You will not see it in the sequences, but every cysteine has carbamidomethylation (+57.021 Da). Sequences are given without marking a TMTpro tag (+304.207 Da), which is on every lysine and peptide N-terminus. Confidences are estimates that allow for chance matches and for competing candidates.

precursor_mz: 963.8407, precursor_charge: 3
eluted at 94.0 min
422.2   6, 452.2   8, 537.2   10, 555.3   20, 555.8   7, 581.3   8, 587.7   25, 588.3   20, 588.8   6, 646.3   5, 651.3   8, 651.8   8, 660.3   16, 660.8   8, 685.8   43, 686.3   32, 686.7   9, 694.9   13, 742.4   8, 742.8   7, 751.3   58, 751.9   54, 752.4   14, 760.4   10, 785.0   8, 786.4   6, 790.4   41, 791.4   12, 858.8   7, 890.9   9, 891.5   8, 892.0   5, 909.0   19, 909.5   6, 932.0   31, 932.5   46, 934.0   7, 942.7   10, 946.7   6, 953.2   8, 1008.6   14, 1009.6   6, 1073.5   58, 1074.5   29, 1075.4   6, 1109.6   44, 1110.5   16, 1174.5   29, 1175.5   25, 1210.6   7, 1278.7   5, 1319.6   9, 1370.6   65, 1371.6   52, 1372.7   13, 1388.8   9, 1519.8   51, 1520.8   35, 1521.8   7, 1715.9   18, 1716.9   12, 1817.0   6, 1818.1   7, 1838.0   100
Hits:
1. DIVM[Oxidation]TQTPLSLPVTPGEPASISCR [90%]
PTMs: oxidation on M4; Elemental formula: C118[13C]7H210N30[15N]2O41S2; Explained intensity: 61%; Backbone bonds with an ion: 10 of 23; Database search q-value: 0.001
Ions assigned:
ion	m/z
y3	422.2
y7	790.4
y10	1073.5
y10++	537.2
y11	1174.5
y11++	587.7
y13	1370.6
y13++	685.8
y14++	742.4
y15++	786.4
y17++	890.9
b6	1008.6
b7	1109.6
b7++	555.3
b9	1319.6
b9++	660.3
b11	1519.8
b11++	760.4
b13	1715.9
b14	1817.0
b14++	909.0
b22++	1278.7
y18-H2O++	932.5
b10-H2O	1388.8
y7 isotope	791.4
b6 isotope	1009.6
y10 isotope	1074.5
b7 isotope	1110.5
y11 isotope	1175.5
y13 isotope	1371.6
b11 isotope	1520.8
b13 isotope	1716.9
b14 isotope	1818.1

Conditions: The sample material stems from Macaca mulatta. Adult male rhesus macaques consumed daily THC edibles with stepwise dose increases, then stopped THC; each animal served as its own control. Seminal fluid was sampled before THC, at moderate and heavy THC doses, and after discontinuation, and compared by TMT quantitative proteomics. Sample details: run type: fraction series; material: seminal fluid; mixed conditions: pre-THC, moderate THC, heavy THC and post-discontinuation samples plus pooled reference. Peptides were generated by digestion with trypsin. The instrument in this experiment was Orbitrap Fusion. Fragment tolerance: 0.5 m/z.